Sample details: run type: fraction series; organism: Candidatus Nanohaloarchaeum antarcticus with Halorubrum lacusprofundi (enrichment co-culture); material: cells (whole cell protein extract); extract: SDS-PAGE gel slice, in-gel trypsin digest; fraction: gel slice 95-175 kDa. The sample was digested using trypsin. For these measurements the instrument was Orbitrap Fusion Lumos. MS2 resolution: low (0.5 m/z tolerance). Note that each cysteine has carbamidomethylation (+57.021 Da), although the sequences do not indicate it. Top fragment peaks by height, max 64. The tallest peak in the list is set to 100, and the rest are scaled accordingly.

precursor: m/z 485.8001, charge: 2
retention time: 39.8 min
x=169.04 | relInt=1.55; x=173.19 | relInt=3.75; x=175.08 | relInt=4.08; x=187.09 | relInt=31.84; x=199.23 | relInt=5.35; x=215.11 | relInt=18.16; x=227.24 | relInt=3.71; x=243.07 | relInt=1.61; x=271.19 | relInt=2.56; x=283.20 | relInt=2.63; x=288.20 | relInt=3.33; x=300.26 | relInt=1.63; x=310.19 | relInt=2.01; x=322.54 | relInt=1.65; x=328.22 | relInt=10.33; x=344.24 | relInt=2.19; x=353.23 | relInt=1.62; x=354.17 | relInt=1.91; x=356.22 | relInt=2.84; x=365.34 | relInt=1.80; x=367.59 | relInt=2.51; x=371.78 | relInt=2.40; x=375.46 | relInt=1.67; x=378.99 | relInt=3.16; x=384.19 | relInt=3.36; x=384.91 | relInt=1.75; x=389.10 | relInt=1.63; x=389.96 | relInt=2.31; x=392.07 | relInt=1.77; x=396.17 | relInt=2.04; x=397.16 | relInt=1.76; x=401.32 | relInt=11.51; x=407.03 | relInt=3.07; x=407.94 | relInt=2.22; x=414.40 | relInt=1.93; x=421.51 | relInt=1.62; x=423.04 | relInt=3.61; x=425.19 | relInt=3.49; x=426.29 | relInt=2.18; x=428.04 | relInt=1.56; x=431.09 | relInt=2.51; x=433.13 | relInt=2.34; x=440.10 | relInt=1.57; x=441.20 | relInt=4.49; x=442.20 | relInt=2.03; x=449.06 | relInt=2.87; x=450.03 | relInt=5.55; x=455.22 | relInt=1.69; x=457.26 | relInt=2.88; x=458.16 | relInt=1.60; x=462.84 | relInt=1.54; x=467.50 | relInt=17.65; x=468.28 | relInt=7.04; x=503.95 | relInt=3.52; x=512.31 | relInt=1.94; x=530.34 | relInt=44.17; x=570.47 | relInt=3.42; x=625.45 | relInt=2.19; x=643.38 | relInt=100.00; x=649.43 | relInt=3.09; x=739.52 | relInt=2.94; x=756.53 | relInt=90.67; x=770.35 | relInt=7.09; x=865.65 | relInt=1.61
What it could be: {"DVILELLR": "high, 99%"}
Mass error: -0.2 ppm
Backbone bonds with an ion: 6 of 7
Observed mass: 969.586 Da
Order taken from the database: D1-V2
Peaks accounted for: 175.08 y1, 288.20 y2, 401.32 y3, 530.34 y4, 643.38 y5, 756.53 y6, 215.11 b2, 328.22 b3, 441.20 b4, 271.19 y2-NH3, 384.19 y3-NH3, 625.45 y5-H2O, 739.52 y6-NH3, 310.19 b3-H2O, 187.09 a2